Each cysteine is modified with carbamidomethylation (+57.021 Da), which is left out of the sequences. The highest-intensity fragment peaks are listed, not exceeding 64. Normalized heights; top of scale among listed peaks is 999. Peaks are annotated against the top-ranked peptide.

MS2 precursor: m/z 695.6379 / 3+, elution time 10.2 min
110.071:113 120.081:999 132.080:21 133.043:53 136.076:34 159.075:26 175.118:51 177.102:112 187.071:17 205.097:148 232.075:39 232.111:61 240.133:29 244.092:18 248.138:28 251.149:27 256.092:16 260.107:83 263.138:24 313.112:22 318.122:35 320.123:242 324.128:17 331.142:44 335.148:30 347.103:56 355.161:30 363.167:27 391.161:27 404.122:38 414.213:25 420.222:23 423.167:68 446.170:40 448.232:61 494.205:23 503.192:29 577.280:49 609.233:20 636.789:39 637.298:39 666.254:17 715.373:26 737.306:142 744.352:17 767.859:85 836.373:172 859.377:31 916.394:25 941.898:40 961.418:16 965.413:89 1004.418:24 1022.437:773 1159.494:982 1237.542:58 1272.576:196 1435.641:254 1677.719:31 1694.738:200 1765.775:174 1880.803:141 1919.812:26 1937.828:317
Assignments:
* 120.081 = Imm-F
* 1159.494 = y9
* 1022.437 = y8
* 1937.828 = y16
* 1435.641 = y11
* 320.123 = b3
* 1694.738 = y13
* 1272.576 = y10
* 1765.775 = y14
* 836.373 = y6
* 205.097 = b2
* 737.306 = y5
* 1880.803 = y15
* 110.071 = Imm-H
* 177.102 = a2
* 965.413 = y7
* 767.859 = y12 2+
* 260.107 = CV internal
* 423.167 = CVY internal
* 232.111 = CV-CO internal
* 448.232 = y3
* 347.103 = DAC internal
* 133.043 = Imm-C(cam)
* 175.118 = y1
* 577.280 = y4
* 331.142 = ACV internal
* 446.170 = DACV internal
* 636.789 = y10 2+
* 232.075 = AC internal
* 404.122 = GDAC internal
* 318.122 = y2-NH3
* 136.076 = Imm-Y
* 1677.719 = y13-NH3
* 335.148 = y2
* 251.149 = LH internal
* 391.161 = b4
* 363.167 = a4
* 159.075 = DA-CO internal
* 1919.812 = y16-H2O
* 414.213 = YLH internal
* 1004.418 = y8-H2O
* 263.138 = VY internal
* 494.205 = ACVY internal
* 244.092 = GDA internal
* 324.128 = HGE internal
* 187.071 = DA internal
Rank 1: FGDACVYLHGEVCEICR - almost certain, 99%
Chemical formula: C88H133N25O28S3; Calculated monoisotopic mass: 2083.8914 Da; Precursor error: +0.2 ppm; Matched intensity: 93%; Backbone bonds with an ion: 16 of 16; Measured neutral mass: 2083.892 Da

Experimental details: Recorded for this sample: material: cells. Proteins were subjected to digestion with trypsin. The spectra were recorded on Orbitrap Fusion Lumos.